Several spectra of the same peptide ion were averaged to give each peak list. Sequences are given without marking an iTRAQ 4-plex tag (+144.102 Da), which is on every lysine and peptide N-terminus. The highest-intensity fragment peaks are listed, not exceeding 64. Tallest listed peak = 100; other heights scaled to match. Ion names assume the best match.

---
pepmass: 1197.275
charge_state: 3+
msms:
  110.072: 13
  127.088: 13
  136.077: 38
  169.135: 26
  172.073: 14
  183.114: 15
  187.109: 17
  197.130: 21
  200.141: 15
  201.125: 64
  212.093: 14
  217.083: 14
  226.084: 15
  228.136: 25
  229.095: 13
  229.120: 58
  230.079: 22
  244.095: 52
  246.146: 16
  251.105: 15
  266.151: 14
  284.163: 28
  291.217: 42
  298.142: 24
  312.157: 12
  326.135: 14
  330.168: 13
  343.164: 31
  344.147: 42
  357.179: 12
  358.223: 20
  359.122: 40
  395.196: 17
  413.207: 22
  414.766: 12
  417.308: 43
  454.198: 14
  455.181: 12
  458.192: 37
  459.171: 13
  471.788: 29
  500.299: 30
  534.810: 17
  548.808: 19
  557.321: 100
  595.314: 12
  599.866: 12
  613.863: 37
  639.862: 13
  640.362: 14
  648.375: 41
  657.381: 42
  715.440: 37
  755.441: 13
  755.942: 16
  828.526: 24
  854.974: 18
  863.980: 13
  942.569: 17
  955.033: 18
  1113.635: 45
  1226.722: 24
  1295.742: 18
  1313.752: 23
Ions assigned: {"immonium Y": 136.077, "int(PV-28)": 169.135, "int(NG)": 172.073, "int(IS-18)": 183.114, "int(VS)": 187.109, "int(PV)": 197.130, "int(IS)": 201.125, "int(SE)": 217.083, "y_2-18": 228.136, "y_2-17": 229.120, "int(DN)": 230.079, "int(DQ)": 244.095, "y_2": 246.146, "int(SY)": 251.105, "int(SPV-18)": 266.151, "int(SPV)": 284.163, "int(SEL-18)": 312.157, "int(SEL)": 330.168, "y_3-18": 343.164, "y_3-17": 344.147, "int(QDI)": 357.179, "b_4^2+": 358.223, "int(DQD)": 359.122, "int(PVSE)": 413.207, "b_5^2+": 414.766, "b_1": 417.308, "int(VDQD)": 458.192, "b_6^2+": 471.788, "b_7^2+": 500.299, "b_8-17^2+": 548.808, "b_8^2+": 557.321, "b_9^2+": 613.863, "b_10-18^2+": 648.375, "b_10^2+": 657.381, "b_4": 715.440, "b_12^2+": 755.441, "b_12^2+ 13C": 755.942, "b_5": 828.526, "b_14-17^2+": 854.974, "b_6": 942.569, "b_16-17^2+": 955.033, "b_8": 1113.635, "b_9": 1226.722, "b_10-18": 1295.742, "b_10": 1313.752}
Peptide matches:
1. KPSNINGNISPVSELSYVDQDVQDIDLDNL, 90%
Modified residues: only the fixed ones
Monoisotopic mass: 3588.8039 Da
Bond coverage: 10 of 29
Order not fixed by the main ion series: P2-N4, P11-V12, S13-D28, N29-L30

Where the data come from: Source species: Plasmodium falciparum. Tandem mass spectra were obtained by HCD.